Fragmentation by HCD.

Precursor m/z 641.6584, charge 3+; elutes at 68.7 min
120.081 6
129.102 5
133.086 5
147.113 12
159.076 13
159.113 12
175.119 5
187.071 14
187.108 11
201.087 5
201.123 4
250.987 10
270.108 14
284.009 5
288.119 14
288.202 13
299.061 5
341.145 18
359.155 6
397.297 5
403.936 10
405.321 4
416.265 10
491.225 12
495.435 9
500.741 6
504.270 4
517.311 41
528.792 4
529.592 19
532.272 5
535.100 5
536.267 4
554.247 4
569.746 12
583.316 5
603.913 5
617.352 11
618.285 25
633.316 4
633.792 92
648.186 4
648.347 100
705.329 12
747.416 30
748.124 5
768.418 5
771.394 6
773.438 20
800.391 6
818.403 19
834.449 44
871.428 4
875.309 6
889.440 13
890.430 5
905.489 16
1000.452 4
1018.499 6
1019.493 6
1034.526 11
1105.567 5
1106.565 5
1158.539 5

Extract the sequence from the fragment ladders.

For precursor m/z 641.6584 and charge 3+: neutral mass 1921.953 Da.

y series, C-terminal residue first, counted from water plus a proton (19.018):
y1 175.119: +156.101 = R
y2 288.202: +113.083 = L/I
y3 416.265: +128.063 = Q
y4 517.311: +101.046 = T
y5 648.347: +131.036 = M
y6 747.416: +99.069 = V
y7 834.449: +87.033 = S
y8 905.489: +71.040 = A
y9 1034.526: +129.037 = E
y10 1105.567: +71.041 = A
Subtracting the last y ion from MH+: 817.39 = unidentified residues

The b ions, taken from the N-terminus, build up from a proton (1.007):
b ion 187.071: +186.064 = a gap that may be W, or A + D, or E + G (this step gives no order)
b ion 288.119: +101.048 = T
b ion 359.155: +71.036 = A
b ion 818.403: +459.248 = unidentified residues
b ion 889.440: +71.037 = A

So far the sequence reads [186.064 Da]TA[459.248 Da]AEASVMTQLR, with masses in place of the unread parts. L stands for leucine or isoleucine, which have the same mass.

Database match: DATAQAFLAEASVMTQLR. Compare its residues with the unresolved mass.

186.064 Da is DA, whose residues add up to 186.064.
459.248 Da is QAFL, whose residues add up to 459.248.
Peptide mass: 1921.957 Da (calculated).

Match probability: 0.99
What each peak is:
y5 648.347
y7 834.449
y4 517.311
y6 747.416
b8 818.403
b4-H2O 341.145
y8 905.489
b3 288.119
b3-H2O 270.108
b2 187.071
a2 159.076
b9 889.440
y2 288.202
internal SV-CO 159.113
internal SV 187.108
y9 1034.526
y3 416.265
b8-H2O 800.391
b4 359.155
Imm-F 120.081
internal AE 201.087
b12-H2O 1158.539
y1 175.119
y10 isotope 1106.565
y10 1105.567
b9-H2O 871.428